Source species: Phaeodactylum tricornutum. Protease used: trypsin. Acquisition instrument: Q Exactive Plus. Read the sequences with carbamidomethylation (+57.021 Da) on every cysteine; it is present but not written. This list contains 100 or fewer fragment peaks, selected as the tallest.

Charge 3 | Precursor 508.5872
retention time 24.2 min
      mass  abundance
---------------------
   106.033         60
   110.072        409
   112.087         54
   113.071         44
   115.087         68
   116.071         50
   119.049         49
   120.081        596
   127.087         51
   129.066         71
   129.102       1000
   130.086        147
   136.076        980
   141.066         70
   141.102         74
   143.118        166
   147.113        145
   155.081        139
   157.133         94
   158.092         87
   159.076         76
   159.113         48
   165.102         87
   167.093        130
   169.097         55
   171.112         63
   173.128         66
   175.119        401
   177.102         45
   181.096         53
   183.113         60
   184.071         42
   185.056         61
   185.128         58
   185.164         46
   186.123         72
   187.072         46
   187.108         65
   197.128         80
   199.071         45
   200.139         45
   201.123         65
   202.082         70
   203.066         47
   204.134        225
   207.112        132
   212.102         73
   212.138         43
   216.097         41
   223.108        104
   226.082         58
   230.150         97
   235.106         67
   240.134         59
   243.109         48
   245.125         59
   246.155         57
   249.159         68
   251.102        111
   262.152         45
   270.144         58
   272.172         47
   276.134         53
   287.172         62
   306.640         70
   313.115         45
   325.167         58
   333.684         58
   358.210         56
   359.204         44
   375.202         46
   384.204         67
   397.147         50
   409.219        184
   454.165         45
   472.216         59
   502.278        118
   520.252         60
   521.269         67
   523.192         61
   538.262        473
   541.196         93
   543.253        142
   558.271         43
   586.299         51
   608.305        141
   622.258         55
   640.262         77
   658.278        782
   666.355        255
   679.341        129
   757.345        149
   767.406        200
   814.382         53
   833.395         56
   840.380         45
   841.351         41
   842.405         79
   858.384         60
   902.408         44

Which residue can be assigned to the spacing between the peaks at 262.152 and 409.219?
That is a gap of 147.067, so it matches phenylalanine (F) (residue mass 147.068).

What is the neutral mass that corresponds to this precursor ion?
First m/z − 1.00728, then × 3: 1522.740 Da.

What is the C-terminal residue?
R = arginine.

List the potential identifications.
- DREAADVTKEFSR: 99%

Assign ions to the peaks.
658.278 (b6), 120.081 (imm. F), 538.262 (y4), 175.119 (y1), 666.355 (y5), 767.406 (y6), 409.219 (y3), 757.345 (b7), 543.253 (b5), 158.092 (y1-NH3), 640.262 (b6-H2O), 384.204 (y6^2), 520.252 (y4-H2O), 472.216 (b4), 245.125 (y2-NH3), 325.167 (y5-NH3^2), 333.684 (y5^2), 112.087 (imm. R-NH3), 375.202 (y6-H2O^2), 840.380 (b8-H2O), 262.152 (y2), 558.271 (b10^2)